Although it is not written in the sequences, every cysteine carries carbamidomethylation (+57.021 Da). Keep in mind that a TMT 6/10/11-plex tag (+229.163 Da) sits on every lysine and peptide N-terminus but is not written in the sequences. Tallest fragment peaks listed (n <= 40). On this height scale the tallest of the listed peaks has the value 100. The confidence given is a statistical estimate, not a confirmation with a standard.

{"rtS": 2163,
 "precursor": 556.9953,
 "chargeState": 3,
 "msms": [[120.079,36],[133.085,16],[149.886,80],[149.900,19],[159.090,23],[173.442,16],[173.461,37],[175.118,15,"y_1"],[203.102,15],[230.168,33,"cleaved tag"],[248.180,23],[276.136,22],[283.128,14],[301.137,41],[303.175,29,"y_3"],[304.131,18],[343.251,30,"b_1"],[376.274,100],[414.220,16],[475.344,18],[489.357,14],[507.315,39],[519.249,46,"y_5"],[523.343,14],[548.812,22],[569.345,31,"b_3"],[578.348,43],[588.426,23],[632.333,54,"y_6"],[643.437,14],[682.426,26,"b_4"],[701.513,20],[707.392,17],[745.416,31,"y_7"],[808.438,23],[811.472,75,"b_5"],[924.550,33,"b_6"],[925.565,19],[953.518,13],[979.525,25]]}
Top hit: LPELEILLTDGAR 0.99
Modifications: only the fixed ones; Molecular formula: C72[13C]4H130N17[15N]O23; Monoisotopic mass: 1667.9661 Da; Bond coverage: 9 of 12; Measured neutral mass: 1667.964 Da; Stretches of unproven order: P2-E3, T9-D10, G11-A12

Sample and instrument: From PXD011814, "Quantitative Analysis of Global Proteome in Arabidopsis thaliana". Taxon: Arabidopsis thaliana. Proteolysis was carried out with trypsin. Instrument = Q Exactive; fragmentation = HCD.